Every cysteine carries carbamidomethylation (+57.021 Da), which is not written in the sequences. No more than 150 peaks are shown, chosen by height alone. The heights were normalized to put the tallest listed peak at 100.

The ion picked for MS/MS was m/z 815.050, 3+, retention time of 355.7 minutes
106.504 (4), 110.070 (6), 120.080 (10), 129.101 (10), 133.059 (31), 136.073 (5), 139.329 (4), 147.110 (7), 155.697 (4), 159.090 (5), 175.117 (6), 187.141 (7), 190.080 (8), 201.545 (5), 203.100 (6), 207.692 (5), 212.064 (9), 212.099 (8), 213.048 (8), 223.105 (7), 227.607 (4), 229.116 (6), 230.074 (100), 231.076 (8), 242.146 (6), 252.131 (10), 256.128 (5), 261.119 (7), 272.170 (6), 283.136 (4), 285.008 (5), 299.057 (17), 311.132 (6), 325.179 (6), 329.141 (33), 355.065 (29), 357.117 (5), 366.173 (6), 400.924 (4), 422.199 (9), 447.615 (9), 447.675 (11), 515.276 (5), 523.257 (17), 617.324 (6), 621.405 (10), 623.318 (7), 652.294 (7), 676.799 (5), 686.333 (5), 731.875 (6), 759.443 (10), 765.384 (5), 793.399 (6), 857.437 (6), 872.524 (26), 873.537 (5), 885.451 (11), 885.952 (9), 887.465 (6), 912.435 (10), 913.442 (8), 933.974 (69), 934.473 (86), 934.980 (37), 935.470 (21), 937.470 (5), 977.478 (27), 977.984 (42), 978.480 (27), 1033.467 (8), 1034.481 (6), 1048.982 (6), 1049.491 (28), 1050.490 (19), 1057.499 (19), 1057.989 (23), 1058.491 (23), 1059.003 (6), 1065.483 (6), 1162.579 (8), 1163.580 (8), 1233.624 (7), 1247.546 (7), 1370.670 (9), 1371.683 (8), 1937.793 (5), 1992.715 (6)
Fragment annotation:
| m/z | ion |
|---|---|
| 175.117 | y1 |
| 523.257 | y5 |
| 652.294 | y6 |
| 765.384 | y7 |
| 912.435 | y8 |
| 1049.491 | y9 |
| 1162.579 | y10 |
| 1233.624 | y11 |
| 617.324 | y11(2+) |
| 1370.670 | y12 |
| 885.451 | y17(2+) |
| 933.974 | y18(2+) |
| 977.478 | y19(2+) |
| 1057.499 | y20(2+) |
| 230.074 | b2 |
| 329.141 | b3 |
| 1048.982 | y20-NH3(2+) |
| 212.064 | b2-H2O |
| 213.048 | b2-NH3 |
| 311.132 | b3-H2O |
| 212.099 | int PGG |
| 283.136 | int PGGA |
| 110.070 | imm H |
| 120.080 | imm F |
| 231.076 | b2 iso1 |
| 885.952 | y17(2+) iso1 |
| 913.442 | y8 iso1 |
| 934.473 | y18(2+) iso1 |
| 934.980 | y18(2+) iso2 |
| 977.984 | y19(2+) iso1 |
| 978.480 | y19(2+) iso2 |
| 1050.490 | y9 iso1 |
| 1163.580 | y10 iso1 |
| 1371.683 | y12 iso1 |
Top hit: DNVCSPGGATIHALHFLESGGFR isolated at M+1 [90%]
Mods: only the fixed ones
Chemical formula: C106H160N32O33S
Intensity explained: 59%
Backbone bonds with an ion: 14 of 22
Neutral mass: 2442.128 Da (M+1 peak)
Stretches of unproven order: D1-N2, G7-I11, S19-F22

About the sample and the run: Biological source: Homo sapiens. Sample details: extract: multidrug inhibitor bead kinase enrichment; method: 2 m monolithic silica-C18 column, Q Exactive. The digesting enzyme was trypsin. Fragmentation by HCD.